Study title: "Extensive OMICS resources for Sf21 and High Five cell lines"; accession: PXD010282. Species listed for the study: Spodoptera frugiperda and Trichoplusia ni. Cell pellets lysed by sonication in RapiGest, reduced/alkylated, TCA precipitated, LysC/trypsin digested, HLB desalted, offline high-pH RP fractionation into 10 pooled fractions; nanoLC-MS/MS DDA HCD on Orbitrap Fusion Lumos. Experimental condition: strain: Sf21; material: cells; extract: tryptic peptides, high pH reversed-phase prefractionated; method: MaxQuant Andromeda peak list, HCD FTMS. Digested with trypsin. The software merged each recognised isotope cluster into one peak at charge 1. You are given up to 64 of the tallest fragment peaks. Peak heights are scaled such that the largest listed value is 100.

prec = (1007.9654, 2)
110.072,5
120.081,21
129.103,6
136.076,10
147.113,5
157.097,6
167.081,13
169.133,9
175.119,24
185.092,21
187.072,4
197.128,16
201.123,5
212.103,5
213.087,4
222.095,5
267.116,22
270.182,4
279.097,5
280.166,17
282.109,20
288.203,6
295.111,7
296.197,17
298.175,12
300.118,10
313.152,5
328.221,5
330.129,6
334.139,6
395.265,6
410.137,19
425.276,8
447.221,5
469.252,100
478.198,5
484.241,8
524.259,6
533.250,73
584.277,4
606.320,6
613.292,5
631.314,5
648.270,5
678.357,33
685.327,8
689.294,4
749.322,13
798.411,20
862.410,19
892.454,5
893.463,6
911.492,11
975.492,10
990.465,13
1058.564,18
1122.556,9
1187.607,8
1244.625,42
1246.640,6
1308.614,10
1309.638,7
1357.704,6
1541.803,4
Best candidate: MYDPSIGEFILTDPNM[Oxidation]R 0.95
Elemental formula: C88H135N21O29S2
Monoisotopic mass: 2013.9176 Da
Error: -0.7 ppm
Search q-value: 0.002
Termini: one end was not made by the enzyme
Labelled peaks: y_1 175.119; y_4 533.250; y_5 648.270; y_6 749.322; y_7 862.410; y_8 975.492; y_9 1122.556; y_11 1308.614; b_2 295.111; b_3 410.137; y_4-64 469.252; y_5-64 584.277; y_6-64 685.327; y_7-64 798.411; y_8-64 911.492; y_9-64 1058.564; y_10-64 1187.607; y_11-64 1244.625; y_12-64 1357.704; y_14-64 1541.803; b_6-18 689.294; a_2 267.116; int(PSI-18) 280.166; int(DPS-18) 282.109; int(PSI) 298.175; int(DPS) 300.118; int(ILT) 328.221; int(GEF) 334.139; int(IGEF) 447.221; int(PSIGE) 484.241; Imm-F 120.081; Imm-Y 136.076